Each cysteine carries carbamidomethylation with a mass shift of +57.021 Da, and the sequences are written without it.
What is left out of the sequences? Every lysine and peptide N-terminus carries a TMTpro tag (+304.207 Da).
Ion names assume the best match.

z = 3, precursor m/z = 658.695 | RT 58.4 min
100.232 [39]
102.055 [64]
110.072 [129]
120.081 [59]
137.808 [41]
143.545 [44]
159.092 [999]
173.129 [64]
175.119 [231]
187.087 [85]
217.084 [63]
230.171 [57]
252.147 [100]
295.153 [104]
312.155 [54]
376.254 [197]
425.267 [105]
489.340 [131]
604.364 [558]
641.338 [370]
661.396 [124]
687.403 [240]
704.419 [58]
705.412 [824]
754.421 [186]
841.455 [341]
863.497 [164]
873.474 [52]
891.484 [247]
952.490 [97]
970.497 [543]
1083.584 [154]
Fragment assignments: 175.119 [y1 +R], 425.267 [y3 +LH], 641.338 [y5 +SE], 754.421 [y6 +I], 841.455 [y7 +S], 970.497 [y8 +E], 1083.584 [y9 +I], 376.254 [b1 +A], 489.340 [b2 +I], 604.364 [b3 +D], 705.412 [b4 +T], 891.484 [b5 +W], 295.153 [y2-17], 952.490 [y8-18], 687.403 [b4-18], 873.474 [b5-18], 863.497 [a5], 217.084 [int(DT)], 102.055 [immonium E], 110.072 [immonium H], 159.092 [immonium W]
Leading candidate: AIDTWIESISELHR
Confidence: 99%
Mods: only the fixed ones
Chemical formula: C82[13C]7H141N21[15N]2O27
Theoretical neutral mass: 1973.0543 Da
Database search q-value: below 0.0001
Protein: Intraflagellar transport protein 46 homolog (Ift46, Q9DB07)
Position in protein: 175-188
Residues the ladder does not order: S10-E11, L12-H13

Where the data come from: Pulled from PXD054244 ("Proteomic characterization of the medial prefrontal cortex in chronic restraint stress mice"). Species: Mus musculus. Experimental condition: material: medial prefrontal cortex. The digestion used trypsin. Acquisition instrument: Orbitrap Fusion Lumos.